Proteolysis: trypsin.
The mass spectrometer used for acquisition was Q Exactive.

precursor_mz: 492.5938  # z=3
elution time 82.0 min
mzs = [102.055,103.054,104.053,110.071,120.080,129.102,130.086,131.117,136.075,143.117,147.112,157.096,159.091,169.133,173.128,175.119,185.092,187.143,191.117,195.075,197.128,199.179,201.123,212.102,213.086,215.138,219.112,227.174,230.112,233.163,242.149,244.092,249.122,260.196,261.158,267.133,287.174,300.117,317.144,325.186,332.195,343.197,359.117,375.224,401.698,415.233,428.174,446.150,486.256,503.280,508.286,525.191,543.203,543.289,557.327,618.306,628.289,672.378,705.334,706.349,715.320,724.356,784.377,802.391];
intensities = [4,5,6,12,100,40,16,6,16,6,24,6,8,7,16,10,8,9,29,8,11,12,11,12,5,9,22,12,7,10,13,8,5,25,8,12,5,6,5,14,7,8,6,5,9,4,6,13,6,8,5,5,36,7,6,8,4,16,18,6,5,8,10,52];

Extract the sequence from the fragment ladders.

Neutral precursor mass: 1474.760 Da, from m/z 492.5938 at charge 3+.

With water plus a proton (19.018) as the starting point, the y ladder from the C-terminus reads:
y1 147.112: +128.094 = K
y2 260.196: +113.084 = L/I
y3 375.224: +115.028 = D
y4 503.280: +128.056 = Q
y5 618.306: +115.026 = D
y6 705.334: +87.028 = S
y7 802.391: +97.057 = P
From: last y ion; to: whole peptide (MH+); difference: 673.38 = a stretch of undetermined residues

b series (read from the N-terminus; start 1.007, a proton):
b2 219.112: +218.105 = a gap (could be A + F, in either order)
b3 332.195: +113.083 = L/I

Given the precursor mass, the b ion at 332.195 and the y ion at 802.391 break bonds that are 342.19 apart: a gap (could be R + W, in either order)

So far the sequence reads (218.105 Da)L(342.19 Da)PSDQDLK, with masses in place of the unread parts. L stands for leucine or isoleucine, which have the same mass.

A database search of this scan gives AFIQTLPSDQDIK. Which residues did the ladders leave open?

218.105 Da is AF, whose residues add up to 218.106.
342.19 Da is QTL, whose residues add up to 342.190.
Whole peptide: calculated 1474.767 Da, measured 1474.760.

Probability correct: 0.99
Interpreted peaks: 120.080 is immonium F | 129.102 is y1-H2O | 130.086 is y1-NH3 | 147.112 is y1 | 157.096 is internal PS-CO | 185.092 is internal PS | 187.143 is internal TL-CO | 191.117 is a2 | 197.128 is internal TL-H2O | 212.102 is internal QT-H2O | 215.138 is internal TL | 219.112 is b2 | 230.112 is internal QT | 233.163 is internal FI-CO | 242.149 is internal IQ | 244.092 is internal DQ | 260.196 is y2 | 261.158 is internal FI | 300.117 is internal PSD | 325.186 is internal IQT-H2O | 332.195 is b3 | 343.197 is internal IQT | 359.117 is internal DQD | 375.224 is y3 | 401.698 is y7++ | 428.174 is internal PSDQ | 446.150 is internal SDQD | 486.256 is y4-NH3 | 503.280 is y4 | 543.203 is internal PSDQD | 543.289 is b5-H2O | 618.306 is y5 | 705.334 is y6 | 784.377 is y7-H2O | 802.391 is y7